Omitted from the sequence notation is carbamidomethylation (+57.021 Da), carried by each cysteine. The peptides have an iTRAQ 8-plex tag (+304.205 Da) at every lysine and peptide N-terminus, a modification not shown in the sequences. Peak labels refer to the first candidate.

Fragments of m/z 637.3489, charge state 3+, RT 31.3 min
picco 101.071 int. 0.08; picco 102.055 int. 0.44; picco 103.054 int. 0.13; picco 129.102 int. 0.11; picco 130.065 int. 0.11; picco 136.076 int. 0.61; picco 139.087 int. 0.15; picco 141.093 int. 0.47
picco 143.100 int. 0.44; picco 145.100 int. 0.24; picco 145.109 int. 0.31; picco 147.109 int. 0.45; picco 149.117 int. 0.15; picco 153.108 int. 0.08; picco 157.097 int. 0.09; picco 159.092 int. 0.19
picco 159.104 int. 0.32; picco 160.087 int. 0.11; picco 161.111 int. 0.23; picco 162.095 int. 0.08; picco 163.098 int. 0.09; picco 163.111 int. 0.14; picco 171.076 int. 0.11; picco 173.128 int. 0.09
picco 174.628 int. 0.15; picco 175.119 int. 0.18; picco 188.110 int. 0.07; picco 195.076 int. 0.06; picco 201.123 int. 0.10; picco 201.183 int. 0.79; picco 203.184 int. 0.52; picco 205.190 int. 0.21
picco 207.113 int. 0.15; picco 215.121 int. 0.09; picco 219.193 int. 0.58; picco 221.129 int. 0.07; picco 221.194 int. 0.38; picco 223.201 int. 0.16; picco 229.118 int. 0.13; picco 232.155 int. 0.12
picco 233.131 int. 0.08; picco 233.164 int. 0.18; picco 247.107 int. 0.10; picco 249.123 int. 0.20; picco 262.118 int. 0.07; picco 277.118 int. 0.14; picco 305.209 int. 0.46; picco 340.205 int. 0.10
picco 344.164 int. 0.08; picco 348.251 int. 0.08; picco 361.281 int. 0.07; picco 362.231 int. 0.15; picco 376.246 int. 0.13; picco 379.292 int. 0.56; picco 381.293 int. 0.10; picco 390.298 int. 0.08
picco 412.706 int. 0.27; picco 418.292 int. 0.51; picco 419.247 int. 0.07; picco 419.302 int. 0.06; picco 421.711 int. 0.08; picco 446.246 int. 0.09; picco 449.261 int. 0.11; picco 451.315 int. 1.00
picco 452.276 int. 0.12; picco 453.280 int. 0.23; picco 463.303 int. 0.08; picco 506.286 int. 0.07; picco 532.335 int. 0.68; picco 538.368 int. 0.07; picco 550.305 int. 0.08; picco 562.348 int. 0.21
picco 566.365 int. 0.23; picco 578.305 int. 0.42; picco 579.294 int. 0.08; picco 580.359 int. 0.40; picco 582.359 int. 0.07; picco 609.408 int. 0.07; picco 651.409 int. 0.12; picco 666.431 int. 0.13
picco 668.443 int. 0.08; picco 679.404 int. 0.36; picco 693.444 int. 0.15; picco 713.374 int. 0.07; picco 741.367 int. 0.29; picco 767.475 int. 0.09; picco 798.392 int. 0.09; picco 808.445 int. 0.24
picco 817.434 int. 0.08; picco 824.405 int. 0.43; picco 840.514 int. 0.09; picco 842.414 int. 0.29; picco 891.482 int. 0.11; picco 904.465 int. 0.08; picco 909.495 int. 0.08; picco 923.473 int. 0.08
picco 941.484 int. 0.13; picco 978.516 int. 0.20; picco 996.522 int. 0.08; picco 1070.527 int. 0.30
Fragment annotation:
ion	m/z
y1	451.315
imm. Y	136.076
intact tag	305.209
imm. E	102.055
b5-H2O	824.405
b3	578.305
y2	580.359
b7	1070.527
b4	741.367
b5	842.414
y2-H2O	562.348
b1	362.231
y3	693.444
b6	941.484
b2	449.261
y4	840.514
a3	550.305
b6-H2O	923.473
a4	713.374
Proposed peptide: GSEYTVEFLQ(+0.98)K, 0.99
Elemental formula: C73[13C]14H136N18[15N]2O27
Calculated monoisotopic mass: 1909.0294 Da
Precursor mass error: -2.4 ppm
Matched intensity: 28%
Bonds covered: 10 of 10
Protein: Nitrogen regulatory protein P-II (glnB, B0JI06)
Residues: 48-58
Protein's organism: Microcystis aeruginosa
Measured neutral mass: 1909.025 Da
Order not shown by the fragments: none

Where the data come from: Sample from Microcystis aeruginosa. Sample details: strain: FACHB-905; material: cells; medium: BG-11 with varied phosphorus; time: 7 days; mixed conditions: phosphorus 5.4 mg/L (2 replicates), 0.054 mg/L (3 replicates), 0 mg/L (3 replicates); fraction: SCX fraction 6. Proteins were cut into peptides with trypsin. Acquired on Q Exactive HF with HCD.